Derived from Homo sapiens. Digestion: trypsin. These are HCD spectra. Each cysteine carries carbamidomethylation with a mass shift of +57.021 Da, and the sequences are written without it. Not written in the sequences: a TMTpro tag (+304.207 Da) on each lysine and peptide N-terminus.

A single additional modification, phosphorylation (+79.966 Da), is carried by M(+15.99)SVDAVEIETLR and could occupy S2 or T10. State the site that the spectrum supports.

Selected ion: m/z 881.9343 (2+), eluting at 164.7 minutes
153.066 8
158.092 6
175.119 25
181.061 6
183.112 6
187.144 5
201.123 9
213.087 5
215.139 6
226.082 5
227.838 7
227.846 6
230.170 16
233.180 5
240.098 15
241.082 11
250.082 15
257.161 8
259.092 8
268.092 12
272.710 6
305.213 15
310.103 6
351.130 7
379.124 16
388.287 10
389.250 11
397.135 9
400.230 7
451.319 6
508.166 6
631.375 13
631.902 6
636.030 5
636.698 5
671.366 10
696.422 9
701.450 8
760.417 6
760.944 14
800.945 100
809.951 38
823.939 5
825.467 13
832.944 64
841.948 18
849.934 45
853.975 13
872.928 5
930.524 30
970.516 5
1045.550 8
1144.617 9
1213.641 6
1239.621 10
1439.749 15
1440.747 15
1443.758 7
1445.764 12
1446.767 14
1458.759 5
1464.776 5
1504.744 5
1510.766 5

The signal assigned to y(3) at 389.250, y(5) at 631.375 and y(8) at 930.524 is compatible with S2 and not with T10. The answer is S2, corresponding to M(+15.99)S(+79.97)VDAVEIETLR.

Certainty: confident
Matched peaks:
175.119: y(1)
389.250: y(3)
631.375: y(5)
760.417: y(6)
930.524: y(8)
1045.550: y(9)
1144.617: y(10)
158.092: y(1)-NH3
1213.641: y(11)-H3PO4
832.944: prec-H3PO4^2+
849.934: prec-CH4SO^2+
872.928: prec-H2O^2+
305.213: tag ion